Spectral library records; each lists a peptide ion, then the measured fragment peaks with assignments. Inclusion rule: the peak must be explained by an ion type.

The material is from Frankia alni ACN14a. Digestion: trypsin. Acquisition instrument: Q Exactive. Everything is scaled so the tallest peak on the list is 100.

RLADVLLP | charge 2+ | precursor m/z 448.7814
mz[70.066]=57 (imm P)
mz[72.082]=16 (imm V)
mz[86.097]=91 (imm L/I)
mz[112.087]=4 (imm R-17)
mz[116.071]=100 (y_1)
mz[211.145]=7 (y_2-18)
mz[229.155]=8 (y_2)
mz[456.256]=14 (b_4)
mz[555.325]=22 (b_5)
mz[640.414]=8 (a_6)
mz[668.409]=32 (b_6)
mz[753.498]=12 (a_7)
mz[781.489]=7 (b_7)
Est. probability: 0.98

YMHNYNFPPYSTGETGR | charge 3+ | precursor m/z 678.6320
mz[175.119]=12 (y_1)
mz[233.128]=12 (PY-28 internal)
mz[252.109]=7 (HN internal)
mz[261.123]=5 (PY internal)
mz[278.115]=4 (NY internal)
mz[333.188]=11 (y_3)
mz[358.178]=3 (PPY internal)
mz[432.167]=7 (b_3)
mz[462.232]=4 (y_4)
mz[475.224]=3 (y_9-18^2)
mz[477.183]=3 (b_7-17^2)
mz[484.228]=15 (y_9^2)
mz[519.253]=21 (y_5)
mz[523.747]=4 (y_10-18^2)
mz[529.218]=6 (HNYN internal)
mz[532.754]=74 (y_10^2)
mz[534.222]=5 (b_8^2)
mz[546.212]=9 (b_4)
mz[620.300]=19 (y_6)
mz[707.332]=47 (y_7)
mz[806.300]=5 (b_6-17)
mz[823.317]=20 (b_6)
mz[870.396]=30 (y_8)
mz[942.391]=10 (a_7)
mz[949.436]=6 (y_9-18)
mz[953.362]=11 (b_7-17)
mz[967.448]=100 (y_9)
mz[970.388]=38 (b_7)
mz[1064.502]=22 (y_10)
Est. probability: 0.99

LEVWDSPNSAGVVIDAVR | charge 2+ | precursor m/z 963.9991
mz[159.092]=26 (imm W)
mz[175.120]=33 (y_1)
mz[185.092]=7 (SP internal)
mz[185.165]=10 (VI-28 internal)
mz[213.160]=14 (VI internal)
mz[215.139]=21 (a_2)
mz[243.134]=67 (b_2)
mz[302.113]=8 (WD internal)
mz[328.188]=13 (VID internal)
mz[342.204]=20 (b_3)
mz[345.225]=27 (y_3)
mz[401.182]=10 (VWD internal)
mz[427.256]=23 (VVID internal)
mz[460.253]=15 (y_4)
mz[528.282]=8 (b_4)
mz[573.344]=9 (y_5)
mz[599.333]=11 (y_12^2)
mz[643.308]=9 (b_5)
mz[672.409]=19 (y_6)
mz[828.497]=35 (y_8)
mz[899.537]=15 (y_9)
mz[986.564]=15 (y_10)
mz[1100.615]=10 (y_11)
mz[1197.662]=100 (y_12)
mz[1266.679]=10 (y_13-18)
mz[1284.692]=47 (y_13)
mz[1382.702]=8 (y_14-17)
mz[1399.722]=41 (y_14)
mz[1400.734]=43 (y_14 iso1)
mz[1585.797]=16 (y_15)
Est. probability: 0.99

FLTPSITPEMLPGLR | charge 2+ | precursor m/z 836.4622
mz[120.081]=16 (imm F)
mz[157.097]=5 (PS-28 internal)
mz[167.082]=7 (PS-18 internal)
mz[171.113]=5 (GL internal)
mz[173.128]=3 (SI-28 internal)
mz[175.119]=11 (y_1)
mz[181.096]=3 (TP-18 internal)
mz[185.092]=17 (PS internal)
mz[199.108]=8 (TP internal)
mz[201.123]=4 (SI internal)
mz[233.165]=34 (a_2)
mz[261.160]=36 (b_2)
mz[268.129]=9 (TPS-18 internal)
mz[280.166]=14 (PSI-18 internal)
mz[286.139]=5 (TPS internal)
mz[298.176]=12 (PSI internal)
mz[302.172]=3 (SIT internal)
mz[344.196]=2 (b_3-18)
mz[362.208]=12 (b_3)
mz[399.219]=13 (y_7-18^2)
mz[425.253]=5 (y_4-17)
mz[442.278]=19 (y_4)
mz[456.752]=9 (y_8^2)
mz[507.274]=3 (y_9^2)
mz[528.285]=3 (b_5-18)
mz[555.366]=6 (y_5)
mz[646.853]=3 (y_12-18^2)
mz[655.861]=8 (y_12^2)
mz[686.405]=9 (y_6)
mz[697.381]=5 (y_13-18^2)
mz[706.389]=5 (y_13^2)
mz[742.415]=2 (b_7-18)
mz[815.451]=5 (y_7)
mz[912.498]=100 (y_8)
mz[1013.546]=48 (y_9)
mz[1126.636]=14 (y_10)
mz[1213.662]=15 (y_11)
mz[1310.717]=52 (y_12)
mz[1411.763]=7 (y_13)
Est. probability: 0.99

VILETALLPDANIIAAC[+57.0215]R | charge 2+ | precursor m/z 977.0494
mz[173.092]=1 (TA internal)
mz[175.119]=5 (y_1)
mz[185.165]=5 (a_2)
mz[199.181]=3 (IL-28 internal)
mz[213.087]=1 (PD internal)
mz[213.160]=9 (b_2)
mz[227.175]=4 (IL internal)
mz[243.134]=4 (LE internal)
mz[284.124]=2 (PDA internal)
mz[286.176]=4 (TAL internal)
mz[298.212]=3 (ALL internal)
mz[302.135]=1 (ETA internal)
mz[326.172]=3 (LPD internal)
mz[326.243]=4 (b_3)
mz[335.149]=1 (y_2)
mz[344.181]=3 (LET internal)
mz[356.219]=3 (ILE internal)
mz[397.208]=4 (LPDA internal)
mz[399.262]=2 (TALL internal)
mz[406.188]=2 (y_3)
mz[415.219]=4 (LETA internal)
mz[439.255]=1 (LLPD internal)
mz[455.288]=3 (b_4)
mz[477.224]=4 (y_4)
mz[511.252]=2 (PDANI internal)
mz[590.310]=2 (y_5)
mz[599.380]=2 (a_6)
mz[609.362]=8 (b_6-18)
mz[627.372]=15 (b_6)
mz[712.462]=1 (a_7)
mz[722.447]=5 (b_7-18)
mz[740.456]=7 (b_7)
mz[817.434]=2 (y_7)
mz[888.473]=17 (y_8)
mz[1003.500]=2 (y_9)
mz[1083.522]=3 (y_10-17)
mz[1100.552]=100 (y_10)
mz[1213.638]=22 (y_11)
mz[1326.723]=14 (y_12)
mz[1397.761]=6 (y_13)
mz[1498.811]=4 (y_14)
mz[1627.852]=2 (y_15)
Est. probability: 0.99